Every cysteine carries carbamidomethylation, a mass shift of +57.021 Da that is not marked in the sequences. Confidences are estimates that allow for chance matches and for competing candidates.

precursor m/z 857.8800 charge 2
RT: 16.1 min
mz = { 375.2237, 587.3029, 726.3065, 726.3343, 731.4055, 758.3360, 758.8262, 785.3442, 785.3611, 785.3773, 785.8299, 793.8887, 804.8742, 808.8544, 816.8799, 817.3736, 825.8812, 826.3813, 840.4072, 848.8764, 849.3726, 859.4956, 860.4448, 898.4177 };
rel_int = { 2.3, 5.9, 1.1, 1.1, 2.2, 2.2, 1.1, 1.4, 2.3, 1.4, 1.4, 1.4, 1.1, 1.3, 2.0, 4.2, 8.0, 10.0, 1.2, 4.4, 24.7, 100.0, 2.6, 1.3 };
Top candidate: QAFNNM[Oxidation]M[Oxidation]MKPDVEK (25%) / QAFNNM[Oxidation]MM[Oxidation]KPDVEK (20%) / QAFNNMM[Oxidation]M[Oxidation]KPDVEK (15%)
Measured neutral mass: 1713.745 Da
Fragment ions under the best match: 375.2237 y3, 587.3029 y5, 726.3343 y12-CH4SO++, 758.3360 y12++, 785.3442 y13-NH3++, 825.8812 parent-CH4SO++, 826.3813 parent-CH4SO++ 13C, 848.8764 parent-H2O++, 849.3726 parent-NH3++

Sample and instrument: Sample: Flavobacterium sp. F52. Experimental condition: strain: DSM2064 (UW101); material: whole cells; medium: minimal A medium with xyloglucan. Digest: trypsin. Measurements were performed with Orbitrap Fusion as the instrument.